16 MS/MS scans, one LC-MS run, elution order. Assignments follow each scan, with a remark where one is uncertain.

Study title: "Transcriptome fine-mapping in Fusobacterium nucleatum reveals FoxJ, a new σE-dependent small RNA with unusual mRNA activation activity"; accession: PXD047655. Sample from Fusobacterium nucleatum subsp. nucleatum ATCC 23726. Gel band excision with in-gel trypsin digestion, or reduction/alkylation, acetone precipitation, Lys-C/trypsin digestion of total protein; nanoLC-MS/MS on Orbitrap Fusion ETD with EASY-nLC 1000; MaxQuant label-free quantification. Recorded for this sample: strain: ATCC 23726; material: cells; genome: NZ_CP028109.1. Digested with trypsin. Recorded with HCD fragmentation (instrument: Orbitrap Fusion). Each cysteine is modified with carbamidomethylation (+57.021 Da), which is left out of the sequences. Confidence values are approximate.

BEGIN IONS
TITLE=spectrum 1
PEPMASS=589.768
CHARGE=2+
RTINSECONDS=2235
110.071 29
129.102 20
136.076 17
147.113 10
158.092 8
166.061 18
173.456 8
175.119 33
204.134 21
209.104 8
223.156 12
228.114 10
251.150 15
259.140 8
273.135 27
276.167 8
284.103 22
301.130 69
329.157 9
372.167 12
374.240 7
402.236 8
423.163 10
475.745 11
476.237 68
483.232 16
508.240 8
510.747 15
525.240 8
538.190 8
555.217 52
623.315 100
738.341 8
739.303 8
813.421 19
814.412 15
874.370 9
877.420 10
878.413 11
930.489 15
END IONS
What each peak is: 147.113 is y(1) +K, 204.134 is y(2) +G, 374.240 is y(4) +GI, 878.413 is y(9), 508.240 is y(10)^2 +H, 301.130 is b(2) +YH, 372.167 is b(3) +A, 129.102 is y(1)-18, 814.412 is y(9)-64, 476.237 is y(10)-64^2, 273.135 is a(2), 110.071 is imm H, 136.076 is imm Y
Leading candidate: YHAGN(deam)NM(ox)GIGK
Confidence: possible
Not ruled out: YHAGNN(deam)M(ox)GIGK (possible)
These differ only in where the modification sits.
Protein match: Large ribosomal subunit protein bL27 (rpmA, Q8REI3) | Residues: 54-64

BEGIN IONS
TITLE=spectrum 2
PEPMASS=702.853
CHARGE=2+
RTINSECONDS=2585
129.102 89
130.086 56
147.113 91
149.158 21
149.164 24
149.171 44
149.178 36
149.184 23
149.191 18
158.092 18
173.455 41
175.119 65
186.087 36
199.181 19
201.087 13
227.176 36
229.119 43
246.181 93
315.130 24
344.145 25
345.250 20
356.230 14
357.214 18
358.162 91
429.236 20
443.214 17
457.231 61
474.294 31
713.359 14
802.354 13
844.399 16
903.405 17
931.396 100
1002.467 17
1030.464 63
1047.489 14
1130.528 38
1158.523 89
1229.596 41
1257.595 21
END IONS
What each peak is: 147.113 is y(1) +K, 246.181 is y(2) +V, 186.087 is b(2) +AN, 315.130 is b(3) +E, 802.354 is b(7), 931.396 is b(8) +E, 1030.464 is b(9) +V, 1158.523 is b(10) +Q, 1257.595 is b(11) +V, 129.102 is y(1)-18, 130.086 is y(1)-17, 356.230 is y(3)-18, 357.214 is y(3)-17, 158.092 is a(2), 903.405 is a(8), 1002.467 is a(9), 1130.528 is a(10), 1229.596 is a(11), 229.119 is EV internal, 358.162 is EEV internal
Leading candidate: ANEMAREEVQVK at M+1
Confidence: confident
Not ruled out: none
Intensity explained: 64% | Protein match: LemA family protein (lemA, D5RCH2) | Residues: 171-182

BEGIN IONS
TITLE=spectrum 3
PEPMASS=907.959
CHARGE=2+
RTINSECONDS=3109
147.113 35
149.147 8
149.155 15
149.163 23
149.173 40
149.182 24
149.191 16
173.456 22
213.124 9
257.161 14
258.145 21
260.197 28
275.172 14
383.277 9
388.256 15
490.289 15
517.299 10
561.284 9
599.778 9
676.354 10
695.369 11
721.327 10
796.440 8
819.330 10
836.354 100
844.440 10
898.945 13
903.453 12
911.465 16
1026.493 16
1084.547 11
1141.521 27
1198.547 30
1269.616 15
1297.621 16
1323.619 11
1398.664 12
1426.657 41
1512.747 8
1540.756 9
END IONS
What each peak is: 147.113 is y(1) +K, 275.172 is y(2) +Q, 388.256 is y(3) +L, 517.299 is y(4) +E, 903.453 is y(8), 383.277 is b(3) +RIL, 796.440 is b(7), 911.465 is b(8) +D, 1026.493 is b(9) +D, 1141.521 is b(10) +D, 1198.547 is b(11) +G, 599.778 is b(11)^2, 1297.621 is b(12) +V, 1426.657 is b(13) +E, 257.161 is y(2)-18, 258.145 is y(2)-17, 1269.616 is a(12), 1398.664 is a(13), 898.945 is precursor-17^2
Leading candidate: RILNNGQDDDGVELQK at M+1
Confidence: confident
Not ruled out: none
Intensity explained: 45% | Protein match: ATP-dependent Clp protease ATP-binding subunit ClpX (clpX, Q8RHJ9) | Residues: 107-122

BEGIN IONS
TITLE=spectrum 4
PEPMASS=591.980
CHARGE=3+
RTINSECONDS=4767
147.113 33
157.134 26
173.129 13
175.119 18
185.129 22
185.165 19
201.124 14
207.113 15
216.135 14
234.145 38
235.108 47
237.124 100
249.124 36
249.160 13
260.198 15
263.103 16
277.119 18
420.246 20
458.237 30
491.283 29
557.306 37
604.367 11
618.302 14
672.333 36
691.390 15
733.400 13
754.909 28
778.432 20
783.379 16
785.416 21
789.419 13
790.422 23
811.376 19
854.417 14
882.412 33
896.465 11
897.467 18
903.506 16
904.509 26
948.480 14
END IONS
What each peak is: 147.113 is y(1) +K, 234.145 is y(2) +S, 420.246 is y(4) +SV, 491.283 is y(5) +A, 604.367 is y(6) +I, 778.432 is y(8) +SS, 754.909 is y(15)^2, 811.376 is b(7), 882.412 is b(8) +A, 216.135 is y(2)-18, 237.124 is a(2), 783.379 is a(7), 854.417 is a(8)
Leading candidate: TYGFRGEALSSIASVSK at M+1
Confidence: confident
Not ruled out: none
Intensity explained: 40% | Protein match: DNA mismatch repair protein MutL (mutL, D5RD84) | Residues: 91-107

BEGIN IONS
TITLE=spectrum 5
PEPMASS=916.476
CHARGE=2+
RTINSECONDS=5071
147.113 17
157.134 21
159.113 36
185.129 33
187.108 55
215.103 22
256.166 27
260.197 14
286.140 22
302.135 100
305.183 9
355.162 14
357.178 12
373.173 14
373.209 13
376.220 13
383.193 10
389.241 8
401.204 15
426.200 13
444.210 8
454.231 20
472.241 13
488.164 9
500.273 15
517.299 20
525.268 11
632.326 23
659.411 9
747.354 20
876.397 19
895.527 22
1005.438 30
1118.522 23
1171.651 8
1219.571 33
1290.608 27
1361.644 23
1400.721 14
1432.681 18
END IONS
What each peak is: no ion series assigned
Leading candidate: unassigned

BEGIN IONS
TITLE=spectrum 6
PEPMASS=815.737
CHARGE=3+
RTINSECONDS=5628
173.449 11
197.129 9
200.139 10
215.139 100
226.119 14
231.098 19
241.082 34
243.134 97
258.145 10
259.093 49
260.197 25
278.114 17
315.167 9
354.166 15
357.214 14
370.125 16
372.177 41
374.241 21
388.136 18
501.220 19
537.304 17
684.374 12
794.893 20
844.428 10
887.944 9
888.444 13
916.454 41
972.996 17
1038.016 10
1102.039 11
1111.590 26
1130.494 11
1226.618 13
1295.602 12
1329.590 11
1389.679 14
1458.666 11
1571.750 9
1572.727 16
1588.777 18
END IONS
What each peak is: 260.197 is y(2) +IK, 374.241 is y(3) +N, 537.304 is y(4) +Y, 684.374 is y(5) +F, 1111.590 is y(9), 1226.618 is y(10) +N(deam), 1389.679 is y(11) +Y, 1588.777 is y(13) +AQ, 794.893 is y(13)^2, 844.428 is y(14)^2 +V, 887.944 is y(15)^2 +S, 916.454 is y(16)^2 +G, 972.996 is y(17)^2 +L, 1102.039 is y(19)^2 +EE, 243.134 is b(2) +IE, 372.177 is b(3) +E, 501.220 is b(4) +E, 357.214 is y(3)-17, 1571.750 is y(13)-17, 354.166 is b(3)-18, 215.139 is a(2), 231.098 is EE-28 internal, 241.082 is EE-18 internal, 258.145 is LGS internal, 259.093 is EE internal, 278.114 is YN internal, 315.167 is GSVA internal, 370.125 is EEE-18 internal, 388.136 is EEE internal, 888.444 is y(15)^2 13C
Leading candidate: IEEELGSVAQYN(deam)GRDVFYNIK
Confidence: confident
Not ruled out: none
Intensity explained: 87% | Protein match: Enolase (eno, Q8RI55) | Residues: 413-433

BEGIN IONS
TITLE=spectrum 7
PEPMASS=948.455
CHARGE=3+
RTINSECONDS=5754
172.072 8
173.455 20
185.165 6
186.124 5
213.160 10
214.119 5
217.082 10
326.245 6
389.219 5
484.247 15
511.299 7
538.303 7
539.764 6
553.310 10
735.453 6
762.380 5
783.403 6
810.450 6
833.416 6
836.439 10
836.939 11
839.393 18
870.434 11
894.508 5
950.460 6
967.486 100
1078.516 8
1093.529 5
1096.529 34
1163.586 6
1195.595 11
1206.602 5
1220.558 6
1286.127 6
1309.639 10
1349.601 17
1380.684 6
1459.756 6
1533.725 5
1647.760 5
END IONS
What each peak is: 553.310 is y(4), 783.403 is y(6) +TE, 870.434 is y(7) +S, 967.486 is y(8) +P, 484.247 is y(8)^2, 1096.529 is y(9) +E, 1195.595 is y(10) +V, 1309.639 is y(11) +N, 1380.684 is y(12) +A, 1163.586 is y(20)^2, 172.072 is b(2) +GN, 1220.558 is b(11), 1349.601 is b(12) +E, 1533.725 is b(14) +LA, 1647.760 is b(15) +N, 950.460 is y(8)-17, 1078.516 is y(9)-18, 539.764 is y(9)-18^2, 186.124 is NV-28 internal, 214.119 is NV internal, 217.082 is TD internal
Leading candidate: GNTDEAISRFEELANVEPSTEYSRK at M+1
Confidence: confident
Not ruled out: none
Intensity explained: 66% | Protein match: Tetratricopeptide repeat protein (HMPREF0397_1026, D5RCU1) | Residues: 212-236

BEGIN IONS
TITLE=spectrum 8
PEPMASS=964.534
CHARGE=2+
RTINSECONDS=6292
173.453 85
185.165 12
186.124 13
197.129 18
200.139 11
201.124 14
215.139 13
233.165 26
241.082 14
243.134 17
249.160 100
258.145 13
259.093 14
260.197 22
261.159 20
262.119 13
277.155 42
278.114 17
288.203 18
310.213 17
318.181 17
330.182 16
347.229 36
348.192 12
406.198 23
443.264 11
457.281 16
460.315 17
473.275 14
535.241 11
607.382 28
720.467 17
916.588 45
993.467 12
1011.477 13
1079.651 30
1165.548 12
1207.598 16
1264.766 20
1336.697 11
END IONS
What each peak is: 260.197 is y(2) +LK, 347.229 is y(3) +S, 460.315 is y(4) +L, 607.382 is y(5) +F, 720.467 is y(6) +I, 916.588 is y(8) +PV, 1079.651 is y(9) +Y, 1264.766 is y(11) +GK, 277.155 is b(2) +YI, 406.198 is b(3) +E, 535.241 is b(4) +E, 1011.477 is b(8), 1207.598 is b(10) +PV, 993.467 is b(8)-18, 249.160 is a(2), 186.124 is GK internal, 197.129 is PV internal, 201.124 is LS internal, 215.139 is IE-28 internal, 233.165 is IF-28 internal, 241.082 is EE-18 internal, 243.134 is IE internal, 259.093 is EE internal, 261.159 is IF internal, 310.213 is PVI internal, 330.182 is FLS-18 internal, 348.192 is FLS internal, 457.281 is PVIF internal, 473.275 is YPVI internal
Leading candidate: YIEEQGKYPVIFLSLK at M+1
Confidence: confident
Not ruled out: none
Intensity explained: 75% | Protein match: AAA-ATPase-like domain-containing protein (HMPREF0397_0320, D5RAT5) | Residues: 82-97

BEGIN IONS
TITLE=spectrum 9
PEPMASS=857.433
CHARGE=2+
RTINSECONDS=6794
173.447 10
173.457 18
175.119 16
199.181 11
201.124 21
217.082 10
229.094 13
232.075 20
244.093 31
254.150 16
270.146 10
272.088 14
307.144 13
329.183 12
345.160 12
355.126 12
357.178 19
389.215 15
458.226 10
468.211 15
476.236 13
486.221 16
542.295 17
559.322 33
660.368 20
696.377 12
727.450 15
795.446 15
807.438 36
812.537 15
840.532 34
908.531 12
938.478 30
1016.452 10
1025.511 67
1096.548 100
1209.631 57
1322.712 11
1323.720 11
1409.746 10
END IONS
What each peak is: 175.119 is y(1) +R, 559.322 is y(5), 660.368 is y(6) +T, 807.438 is y(7) +F, 938.478 is y(8) +M, 1025.511 is y(9) +S, 1096.548 is y(10) +A, 1209.631 is y(11) +L, 1322.712 is y(12) +L, 1409.746 is y(13) +S, 217.082 is b(2) +TN(deam), 542.295 is y(5)-17, 696.377 is y(13)-18^2, 486.221 is b(5)-18, 201.124 is SL internal, 1323.720 is y(12) 13C
Leading candidate: TN(deam)SSLLASMFTPSSIR at M+1
Confidence: probable
Not ruled out: none
Intensity explained: 56% | Protein match: DUF2846 domain-containing protein (HMPREF0397_0730, D5RBZ5) | Residues: 50-65

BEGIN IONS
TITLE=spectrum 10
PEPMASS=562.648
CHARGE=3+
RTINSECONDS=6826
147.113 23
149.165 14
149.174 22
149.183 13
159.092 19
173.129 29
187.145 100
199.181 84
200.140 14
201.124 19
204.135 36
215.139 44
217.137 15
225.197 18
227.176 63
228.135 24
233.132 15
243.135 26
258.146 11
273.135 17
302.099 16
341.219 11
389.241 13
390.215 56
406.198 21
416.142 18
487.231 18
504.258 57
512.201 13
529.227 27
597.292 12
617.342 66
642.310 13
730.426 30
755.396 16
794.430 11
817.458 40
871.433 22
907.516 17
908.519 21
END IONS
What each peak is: 147.113 is y(1) +K, 204.135 is y(2) +G, 390.215 is y(3) +W, 504.258 is y(4) +N, 617.342 is y(5) +I, 730.426 is y(6) +I, 817.458 is y(7) +S, 227.176 is b(2) +IL, 755.396 is b(7), 487.231 is y(4)-17, 199.181 is a(2), 173.129 is LS-28 internal, 200.140 is NL-28 internal, 201.124 is LS internal, 228.135 is NL internal, 302.099 is DGE internal, 341.219 is IIN internal, 416.142 is DGEN internal, 159.092 is imm W
Leading candidate: ILLDGENLSIINWGK at M+1
Confidence: confident
Not ruled out: none
Intensity explained: 58% | Protein match: DNA-binding protein HU (hup, D5RDR6) | Residues: 36-50

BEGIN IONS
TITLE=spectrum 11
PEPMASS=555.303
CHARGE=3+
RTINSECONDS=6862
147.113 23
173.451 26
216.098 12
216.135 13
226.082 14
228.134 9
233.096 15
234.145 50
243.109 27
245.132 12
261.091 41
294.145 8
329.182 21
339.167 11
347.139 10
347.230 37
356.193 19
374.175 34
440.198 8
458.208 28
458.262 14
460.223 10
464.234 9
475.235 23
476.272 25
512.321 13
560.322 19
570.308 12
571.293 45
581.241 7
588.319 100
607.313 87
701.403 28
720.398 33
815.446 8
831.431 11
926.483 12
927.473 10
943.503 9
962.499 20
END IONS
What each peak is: 147.113 is y(1) +K, 234.145 is y(2) +S, 347.230 is y(3) +L, 476.272 is y(4) +E, 607.313 is y(5) +M, 720.398 is y(6) +I, 962.499 is y(8) +NQ, 475.235 is b(4), 588.319 is b(5) +L, 701.403 is b(6) +I, 815.446 is b(7) +N, 943.503 is b(8) +Q, 216.135 is y(2)-18, 458.262 is y(4)-18, 831.431 is y(7)-17, 458.208 is b(4)-17, 570.308 is b(5)-18, 571.293 is b(5)-17, 926.483 is b(8)-17, 560.322 is a(5), 216.098 is TN internal, 228.134 is NL internal, 233.096 is MT internal, 243.109 is NQ internal, 245.132 is IM internal, 261.091 is ME internal, 329.182 is TNL internal, 347.139 is MTN internal, 356.193 is INQ internal, 374.175 is IME internal, 460.223 is MTNL internal
Leading candidate: KMTNLINQIMELSK at M+1
Confidence: confident
Not ruled out: none
Intensity explained: 88% | Protein match: histidine kinase (HMPREF0397_0230, D5RAJ5) | Residues: 275-288

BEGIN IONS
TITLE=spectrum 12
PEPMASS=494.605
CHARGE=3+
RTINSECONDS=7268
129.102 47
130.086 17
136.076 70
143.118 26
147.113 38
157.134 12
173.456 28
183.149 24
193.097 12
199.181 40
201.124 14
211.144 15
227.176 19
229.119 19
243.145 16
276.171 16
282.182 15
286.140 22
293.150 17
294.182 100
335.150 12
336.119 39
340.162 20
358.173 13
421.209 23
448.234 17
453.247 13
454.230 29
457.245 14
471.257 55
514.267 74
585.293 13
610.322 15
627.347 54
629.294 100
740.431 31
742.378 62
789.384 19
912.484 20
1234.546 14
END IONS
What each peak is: 147.113 is y(1) +K, 294.182 is y(2) +F, 457.245 is y(3) +Y, 514.267 is y(4) +G, 629.294 is y(5) +D, 742.378 is y(6) +L, 912.484 is y(8) +GL, 243.145 is b(2) +KN, 358.173 is b(3) +N(deam), 471.257 is b(4) +L, 627.347 is b(6) +VG, 740.431 is b(7) +L, 129.102 is y(1)-18, 130.086 is y(1)-17, 276.171 is y(2)-18, 448.234 is y(8)-17^2, 340.162 is b(3)-18, 453.247 is b(4)-18, 454.230 is b(4)-17, 610.322 is b(6)-17, 199.181 is LL-28 internal, 201.124 is N(deam)L-28 internal, 227.176 is LL internal, 229.119 is N(deam)L internal, 286.140 is LDG internal, 336.119 is DGY internal, 136.076 is imm Y
Leading candidate: KNN(deam)LVGLLDGYFK
Confidence: likely
Not ruled out: KN(deam)NLVGLLDGYFK (unlikely)
These differ only in where the modification sits.
Protein match: Formate acetyltransferase (pflB, D5RDZ7) | Residues: 671-683

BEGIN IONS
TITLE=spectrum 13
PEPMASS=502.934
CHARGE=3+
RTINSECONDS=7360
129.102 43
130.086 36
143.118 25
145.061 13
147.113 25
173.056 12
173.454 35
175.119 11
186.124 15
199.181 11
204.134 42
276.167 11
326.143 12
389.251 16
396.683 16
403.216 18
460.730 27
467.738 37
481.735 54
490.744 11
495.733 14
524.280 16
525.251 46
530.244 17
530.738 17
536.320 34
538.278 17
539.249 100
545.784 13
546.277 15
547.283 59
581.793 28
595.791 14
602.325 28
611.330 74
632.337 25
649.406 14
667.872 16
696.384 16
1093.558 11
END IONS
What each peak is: 147.113 is y(1) +K, 204.134 is y(2) +G, 611.330 is y(11)^2, 667.872 is y(12)^2 +I, 696.384 is y(13)^2 +G, 173.056 is b(2) +DG, 129.102 is y(1)-18, 130.086 is y(1)-17, 186.124 is y(2)-18, 545.784 is y(10)-18^2, 546.277 is y(10)-17^2, 602.325 is y(11)-18^2, 145.061 is a(2)
Leading candidate: DGILQNVGLELLGK with a calcium ion in place of two protons (+37.947 Da) (unlocalised)
Confidence: possible
Not ruled out: GDEIIEEALFLTR at M+1 (unlikely)
More than one sequence is compatible with the scan.

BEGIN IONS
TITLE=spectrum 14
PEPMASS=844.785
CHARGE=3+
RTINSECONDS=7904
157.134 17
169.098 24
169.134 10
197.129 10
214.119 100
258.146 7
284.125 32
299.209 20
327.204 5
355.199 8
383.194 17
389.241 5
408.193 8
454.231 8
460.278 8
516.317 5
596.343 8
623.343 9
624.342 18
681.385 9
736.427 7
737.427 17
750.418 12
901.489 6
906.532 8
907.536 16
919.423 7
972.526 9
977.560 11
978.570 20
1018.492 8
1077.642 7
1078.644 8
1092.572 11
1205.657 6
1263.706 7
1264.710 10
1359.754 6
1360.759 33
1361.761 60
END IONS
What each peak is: 516.317 is y(4), 750.418 is y(6) +SF, 1092.572 is y(10), 1205.657 is y(11) +L, 919.423 is b(8), 1018.492 is b(9) +V, 258.146 is y(2)-17, 157.134 is a(2)
Leading candidate: LADPDPFYVLPVLN(deam)GAVSFLQQK
Confidence: probable
Not ruled out: none
Intensity explained: 12% | Protein match: Membrane protein insertase YidC (yidC, Q8RHA4) | Residues: 128-150

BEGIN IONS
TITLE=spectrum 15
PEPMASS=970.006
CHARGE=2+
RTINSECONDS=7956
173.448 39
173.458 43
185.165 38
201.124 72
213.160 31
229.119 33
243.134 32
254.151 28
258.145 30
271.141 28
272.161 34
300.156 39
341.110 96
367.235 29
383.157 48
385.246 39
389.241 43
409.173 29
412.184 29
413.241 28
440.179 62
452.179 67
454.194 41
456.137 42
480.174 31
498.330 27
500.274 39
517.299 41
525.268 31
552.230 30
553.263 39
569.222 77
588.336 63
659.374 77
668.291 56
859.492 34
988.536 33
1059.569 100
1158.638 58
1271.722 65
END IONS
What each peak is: 389.241 is y(3) +IEK, 517.299 is y(4) +Q, 588.336 is y(5) +A, 659.374 is y(6) +A, 859.492 is y(8) +SI, 988.536 is y(9) +E, 1059.569 is y(10) +A, 1158.638 is y(11) +V, 1271.722 is y(12) +L, 229.119 is b(2) +DL, 383.157 is b(4) +N(-nh3)G, 569.222 is b(6) +DA, 668.291 is b(7) +V, 258.145 is y(2)-18, 500.274 is y(4)-17, 480.174 is b(5)-18, 201.124 is a(2), 185.165 is VL-28 internal, 213.160 is VL internal, 243.134 is IE internal, 254.151 is SIA-18 internal, 271.141 is AAQ internal, 272.161 is SIA internal, 300.156 is VAE internal, 341.110 is N(-nh3)GDA internal, 413.241 is LVAE internal
Leading candidate: DLN(-nh3)GDAVLVAESIAAQIEK
Confidence: likely
Not ruled out: none

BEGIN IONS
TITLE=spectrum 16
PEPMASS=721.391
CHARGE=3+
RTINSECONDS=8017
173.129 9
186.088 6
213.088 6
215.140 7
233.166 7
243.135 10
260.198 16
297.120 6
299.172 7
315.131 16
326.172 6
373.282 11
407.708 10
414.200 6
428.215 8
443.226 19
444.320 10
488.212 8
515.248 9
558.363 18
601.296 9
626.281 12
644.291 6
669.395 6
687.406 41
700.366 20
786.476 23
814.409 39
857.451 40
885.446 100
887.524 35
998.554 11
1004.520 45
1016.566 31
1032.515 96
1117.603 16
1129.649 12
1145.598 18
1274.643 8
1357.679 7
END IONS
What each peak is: 260.198 is y(2) +LK, 373.282 is y(3) +L, 444.320 is y(4) +A, 558.363 is y(5) +N, 687.406 is y(6) +E, 786.476 is y(7) +V, 887.524 is y(8) +T, 1016.566 is y(9) +E, 1129.649 is y(10) +L, 488.212 is b(4), 601.296 is b(5) +L, 700.366 is b(6) +V, 814.409 is b(7) +N, 407.708 is b(7)^2, 885.446 is b(8) +A, 443.226 is b(8)^2, 1032.515 is b(9) +F, 1145.598 is b(10) +L, 1274.643 is b(11) +E, 669.395 is y(6)-18, 998.554 is y(9)-18, 1357.679 is b(12)-18, 857.451 is a(8), 1004.520 is a(9), 1117.603 is a(10), 186.088 is NA internal, 215.140 is LE-28 internal, 243.135 is LE internal, 297.120 is ENA-18 internal, 299.172 is NAL internal, 315.131 is ENA internal, 414.200 is VENA internal, 428.215 is ENAL internal
Leading candidate: DSERLVNAFLETVENALLK at M+1
Confidence: confident
Not ruled out: none
Intensity explained: 93% | Protein match: DNA-binding protein HU 1 (hupA, D5RAC4) | Residues: 20-38